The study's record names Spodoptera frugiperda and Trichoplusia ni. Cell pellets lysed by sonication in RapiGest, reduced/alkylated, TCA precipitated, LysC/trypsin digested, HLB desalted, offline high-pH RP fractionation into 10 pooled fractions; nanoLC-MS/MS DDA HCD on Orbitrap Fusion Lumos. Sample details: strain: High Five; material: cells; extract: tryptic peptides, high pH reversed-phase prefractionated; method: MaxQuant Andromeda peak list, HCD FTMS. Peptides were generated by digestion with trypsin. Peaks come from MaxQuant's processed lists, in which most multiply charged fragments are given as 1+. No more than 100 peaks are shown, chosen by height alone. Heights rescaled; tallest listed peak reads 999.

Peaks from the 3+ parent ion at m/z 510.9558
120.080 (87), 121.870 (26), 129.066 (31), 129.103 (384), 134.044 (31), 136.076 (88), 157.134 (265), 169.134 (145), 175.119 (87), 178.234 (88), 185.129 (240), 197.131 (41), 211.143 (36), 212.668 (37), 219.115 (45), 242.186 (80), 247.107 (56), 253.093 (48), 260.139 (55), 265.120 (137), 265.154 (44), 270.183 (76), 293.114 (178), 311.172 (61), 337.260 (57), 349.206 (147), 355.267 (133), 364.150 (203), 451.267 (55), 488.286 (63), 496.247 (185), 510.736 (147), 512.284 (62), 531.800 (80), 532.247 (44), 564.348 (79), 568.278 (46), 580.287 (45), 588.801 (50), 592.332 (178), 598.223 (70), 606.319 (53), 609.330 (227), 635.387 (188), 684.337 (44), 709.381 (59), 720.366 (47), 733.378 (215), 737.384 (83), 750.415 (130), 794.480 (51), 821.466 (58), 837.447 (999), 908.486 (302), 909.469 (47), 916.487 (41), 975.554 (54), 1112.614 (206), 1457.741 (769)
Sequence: LKIPVNEQLM(ox)TTK - firm
Molecular formula: C67H119N17O21S
Precursor mass error: -2.1 ppm
Bonds covered: 7 of 12
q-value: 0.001
Source protein: Nucleolar protein 6 (LOC113493779, A0A7E5VH03)
Taxon: Trichoplusia ni
Observed mass: 1529.846 Da
Peak annotations: y1-H2O+ at 129.103, b3-H2O++ at 169.134, b2+ at 242.186, b3-H2O+ at 337.260, y3+ at 349.206, b3+ at 355.267, y4+ at 496.247, y10-NH3++ at 580.287, y10++ at 588.801, y5+ at 609.330, y12++ at 709.381, y6-NH3+ at 720.366, y6+ at 737.384, b7+ at 794.480